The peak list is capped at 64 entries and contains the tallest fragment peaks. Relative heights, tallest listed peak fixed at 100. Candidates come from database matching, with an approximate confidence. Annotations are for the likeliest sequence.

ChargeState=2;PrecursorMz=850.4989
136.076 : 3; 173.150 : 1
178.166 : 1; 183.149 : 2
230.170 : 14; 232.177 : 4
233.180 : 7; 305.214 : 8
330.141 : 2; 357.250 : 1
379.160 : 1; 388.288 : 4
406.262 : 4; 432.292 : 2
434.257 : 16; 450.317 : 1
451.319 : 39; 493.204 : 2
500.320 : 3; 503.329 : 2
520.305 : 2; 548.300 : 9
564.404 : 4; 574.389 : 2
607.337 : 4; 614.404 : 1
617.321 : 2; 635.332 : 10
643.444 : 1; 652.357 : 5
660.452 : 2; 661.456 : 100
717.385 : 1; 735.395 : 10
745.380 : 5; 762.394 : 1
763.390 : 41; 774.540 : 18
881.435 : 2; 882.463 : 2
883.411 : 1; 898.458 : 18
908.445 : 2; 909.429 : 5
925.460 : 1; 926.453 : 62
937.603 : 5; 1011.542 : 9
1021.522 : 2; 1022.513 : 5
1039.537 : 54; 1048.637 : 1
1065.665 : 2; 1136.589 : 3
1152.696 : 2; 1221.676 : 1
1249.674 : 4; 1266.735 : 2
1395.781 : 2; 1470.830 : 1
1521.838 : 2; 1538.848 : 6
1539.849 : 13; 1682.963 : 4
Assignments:
Y immonium: 136.076
cleaved tag: 305.214
internal NSQ: 330.141
internal SQY: 379.160
a1: 406.262
b1: 434.257
y1: 451.319
internal NSQY: 493.204
a2: 520.305
b2: 548.300
y2: 564.404
a3: 607.337
b3-H2O: 617.321
b3: 635.332
y3-H2O: 643.444
y3: 661.456
a4: 735.395
b4-H2O: 745.380
b4: 763.390
y4: 774.540
a5: 898.458
b5-H2O: 908.445
b5-NH3: 909.429
b5: 926.453
y5: 937.603
a6: 1011.542
b6-H2O: 1021.522
b6-NH3: 1022.513
b6: 1039.537
y6-NH3: 1048.637
y6: 1065.665
b7: 1136.589
y7: 1152.696
a8: 1221.676
b8: 1249.674
y8: 1266.735
Suggested sequence: [+304.2071]-ENSQYLPIK[+304.2071] [near certain]
Calculated mass: 1698.9802 Da | Mass error: +1.8 ppm | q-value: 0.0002 | Protein match: Complement C5 (C5, P06684) | Neutral mass: 1698.983 Da | Residues the ladder does not order: none

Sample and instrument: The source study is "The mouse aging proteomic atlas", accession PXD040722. Biological source: Mus musculus. Recorded for this sample: strain: C57BL/6J; genotype: wild type; mixed in run: ages 6, 15, 24 and 30 months. Digestion was done with trypsin. For these measurements the instrument was Orbitrap Fusion Lumos.